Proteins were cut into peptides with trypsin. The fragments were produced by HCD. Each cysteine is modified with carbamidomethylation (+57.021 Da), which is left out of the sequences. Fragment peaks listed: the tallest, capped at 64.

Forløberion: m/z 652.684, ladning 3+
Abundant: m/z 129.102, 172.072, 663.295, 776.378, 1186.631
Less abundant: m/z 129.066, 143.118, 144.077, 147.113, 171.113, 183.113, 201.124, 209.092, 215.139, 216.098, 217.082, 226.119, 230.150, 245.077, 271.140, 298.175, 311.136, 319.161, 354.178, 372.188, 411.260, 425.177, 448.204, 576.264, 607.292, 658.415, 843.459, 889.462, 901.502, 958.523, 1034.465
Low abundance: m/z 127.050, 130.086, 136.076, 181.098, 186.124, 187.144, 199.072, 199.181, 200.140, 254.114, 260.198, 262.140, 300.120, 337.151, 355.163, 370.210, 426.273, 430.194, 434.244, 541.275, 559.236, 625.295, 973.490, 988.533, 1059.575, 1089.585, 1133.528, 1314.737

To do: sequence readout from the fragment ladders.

The neutral mass of the precursor (m/z 652.684, 3+) is 1955.030 Da.

The y series goes from the C-terminus, and its starting value is water plus a proton (19.018):
y1 147.113: +128.095 = K
y2 262.140: +115.027 = D
y3 319.161: +57.021 = G
y4 448.204: +129.043 = E
y5 576.264: +128.060 = Q
y6 663.295: +87.031 = S
y7 776.378: +113.083 = L/I
y8 889.462: +113.084 = L/I
y9 988.533: +99.071 = V
y10 1089.585: +101.052 = T
y11 1186.631: +97.046 = P
y12 1314.737: +128.106 = K
What remains between the final y ion and the whole peptide (MH+)? 641.30 = a gap, left open

From a start of one proton (1.007), the b ions read from the N-terminal end:
b? 172.072: +171.065 = a mass that would fit G + N
b? 271.140: +99.068 = V
b? 541.275: +270.135 = a mass that would fit N + R

Between the cleavages of b 541.275 and y 1314.737, by the precursor mass: 101.03 = T

From these steps alone: [171.065 Da]V[270.135 Da]TKPTVLLSQEGDK. L stands for leucine or isoleucine, which have the same mass.

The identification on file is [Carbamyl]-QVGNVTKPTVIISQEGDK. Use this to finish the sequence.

The gap of 171.065 is [Carbamyl]-Q, calculated 171.064.
The gap of 270.135 is GNV, calculated 270.133.
Peptide mass: 1955.032 Da (calculated).

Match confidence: 99%
Explained peaks: 129.102 [y1-H2O], 130.086 [y1-NH3], 144.077 [a1], 147.113 [y1], 172.072 [b1], 183.113 [internal VT-H2O], 201.124 [internal VT], 216.098 [internal SQ], 230.150 [internal TK], 254.114 [b2-NH3], 262.140 [y2], 271.140 [b2], 298.175 [internal PTV], 311.136 [b3-NH3], 319.161 [y3], 370.210 [internal VGNV], 372.188 [internal GNVT], 411.260 [internal PTVI], 425.177 [b4-NH3], 426.273 [internal VTKP], 430.194 [y4-H2O], 448.204 [y4], 541.275 [b5], 559.236 [y5-NH3], 576.264 [y5], 625.295 [b6-NH3], 663.295 [y6], 776.378 [y7], 843.459 [y16 2+], 889.462 [y8], 988.533 [y9], 1089.585 [y10], 1186.631 [y11], 1314.737 [y12]